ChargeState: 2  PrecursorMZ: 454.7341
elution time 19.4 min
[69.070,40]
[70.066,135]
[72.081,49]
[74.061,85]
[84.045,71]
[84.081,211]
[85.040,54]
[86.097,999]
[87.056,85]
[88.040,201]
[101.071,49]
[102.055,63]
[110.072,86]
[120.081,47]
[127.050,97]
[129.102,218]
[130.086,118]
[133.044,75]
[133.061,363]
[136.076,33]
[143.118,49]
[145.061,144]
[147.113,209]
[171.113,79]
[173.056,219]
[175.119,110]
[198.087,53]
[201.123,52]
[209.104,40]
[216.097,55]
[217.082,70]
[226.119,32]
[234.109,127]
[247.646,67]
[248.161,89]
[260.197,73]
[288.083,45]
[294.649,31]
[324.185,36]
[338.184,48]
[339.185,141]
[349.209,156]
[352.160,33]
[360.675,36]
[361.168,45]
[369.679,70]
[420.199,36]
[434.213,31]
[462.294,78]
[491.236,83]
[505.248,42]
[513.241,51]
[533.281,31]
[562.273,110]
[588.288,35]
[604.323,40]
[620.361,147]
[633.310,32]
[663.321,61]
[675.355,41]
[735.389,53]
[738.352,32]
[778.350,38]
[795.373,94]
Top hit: IGPQHAATN
Assignment confidence: almost certain
Mods: none; Backbone bonds with an ion: 7 of 8; Measured neutral mass: 907.454 Da; Specificity: one end was not made by the enzyme; Residues whose order the peaks leave open: P3-Q4
Peak annotations: 86.097 Imm-L/I, 133.061 y1, 70.066 Imm-P, 234.109 y2, 795.373 y8, 110.072 Imm-H, 74.061 Imm-T, 87.056 Imm-N, 171.113 b2, 84.045 Imm-Q-NH3, 217.082 y2-NH3, 369.679 y7²⁺, 216.097 y2-H2O, 513.241 y5, 101.071 Imm-Q, 143.118 a2, 338.184 b7²⁺, 361.168 y7-NH3²⁺, 505.248 int PQHAA, 675.355 b7, 604.323 b6, 778.350 y8-NH3, 420.199 int GPQH, 360.675 y7-H2O²⁺, 738.352 y7, 533.281 b5, 434.213 int PQHA

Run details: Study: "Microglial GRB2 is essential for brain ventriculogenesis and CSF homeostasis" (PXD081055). Biological source: Mus musculus. The sample: material: whole brain; genotype: microglia-specific Grb2 knockout (Cx3cr1-Cre Grb2 fl/fl); health: hydrocephalus. Enzymatic digestion was performed using trypsin. Instrument: Q Exactive Plus; fragmentation: HCD.